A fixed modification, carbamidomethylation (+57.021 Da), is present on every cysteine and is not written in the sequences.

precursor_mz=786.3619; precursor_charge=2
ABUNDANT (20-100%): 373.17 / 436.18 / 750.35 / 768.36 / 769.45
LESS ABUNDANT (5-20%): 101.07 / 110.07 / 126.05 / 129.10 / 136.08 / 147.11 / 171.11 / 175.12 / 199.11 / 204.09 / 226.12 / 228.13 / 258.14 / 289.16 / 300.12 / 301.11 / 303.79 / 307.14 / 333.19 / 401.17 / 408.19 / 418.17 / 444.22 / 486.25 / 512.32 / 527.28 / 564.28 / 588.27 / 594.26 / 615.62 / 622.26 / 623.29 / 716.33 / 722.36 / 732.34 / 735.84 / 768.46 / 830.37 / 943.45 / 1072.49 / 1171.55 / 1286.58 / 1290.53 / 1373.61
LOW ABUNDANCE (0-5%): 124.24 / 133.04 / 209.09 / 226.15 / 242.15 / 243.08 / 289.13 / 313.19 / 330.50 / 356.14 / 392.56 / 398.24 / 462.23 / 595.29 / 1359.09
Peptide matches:
1. TPSDVELNQPSDNR (probable)
Error: -8.3 ppm
Explained intensity: 29%
Backbone bonds with an ion: 11 of 13
Protein: CAD protein-like isoform X1 (LOC116308028, A0A6P8J8Y9)
Order taken from the database: P10-D12
Annotation:
101.07	imm Q
171.11	a(2)
175.12	y(1)
199.11	b(2)
258.14	a(3)
289.16	y(2)
373.17	a(4)
401.17	b(4)
588.27	y(5)
716.33	y(6)
735.84	y(13)^2
830.37	y(7)
943.45	y(8)
1072.49	y(9)
1171.55	y(10)
1286.58	y(11)
1373.61	y(12)

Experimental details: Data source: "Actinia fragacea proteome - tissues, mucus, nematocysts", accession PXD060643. Sample: Actinia fragacea. Recorded for this sample: extract: SDT buffer protein extract, trypsin digest. Enzyme used for proteolysis: trypsin. Spectra were acquired by HCD fragmentation; the instrument was Q Exactive HF.